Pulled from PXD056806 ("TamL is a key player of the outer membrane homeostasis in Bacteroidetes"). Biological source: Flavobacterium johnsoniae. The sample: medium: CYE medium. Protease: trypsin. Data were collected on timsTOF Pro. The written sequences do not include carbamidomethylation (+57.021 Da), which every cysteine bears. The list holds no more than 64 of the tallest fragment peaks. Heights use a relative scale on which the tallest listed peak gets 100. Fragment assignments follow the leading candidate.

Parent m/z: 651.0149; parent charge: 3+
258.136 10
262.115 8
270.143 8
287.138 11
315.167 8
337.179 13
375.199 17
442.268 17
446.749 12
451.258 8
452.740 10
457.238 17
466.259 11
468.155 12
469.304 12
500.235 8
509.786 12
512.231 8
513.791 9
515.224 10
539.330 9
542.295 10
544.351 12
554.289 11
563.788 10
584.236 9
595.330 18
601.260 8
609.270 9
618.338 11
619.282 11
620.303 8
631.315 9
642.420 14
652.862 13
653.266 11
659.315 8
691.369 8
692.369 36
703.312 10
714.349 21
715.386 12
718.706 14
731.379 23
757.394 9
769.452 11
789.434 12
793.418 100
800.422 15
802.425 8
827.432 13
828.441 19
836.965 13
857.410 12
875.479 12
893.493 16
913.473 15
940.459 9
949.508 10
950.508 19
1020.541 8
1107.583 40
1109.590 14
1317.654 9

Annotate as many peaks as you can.
- y6, 692.369
- y7 +T, 793.418
- y8(2+) +V, 446.749
- y9 +G, 949.508
- y10 +A, 1020.541
- y11 +S, 1107.583
- y11(2+), 554.289
- b2 +FN, 262.115
- b3 +I, 375.199
- b6 +ENL, 731.379
- y8-NH3, 875.479
- y9-H2O(2+), 466.259
- y14-H2O(2+), 715.386
- y16-NH3(2+), 836.965
- y17-H2O(2+), 893.493
- b5-NH3, 601.260
- b6-NH3, 714.349
- b7-NH3, 827.432
- b8-H2O, 913.473
- int. VTN, 315.167

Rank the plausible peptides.
FNIENLLSAGVTNQVFGK
Certainty: near certain
Could also be: nothing close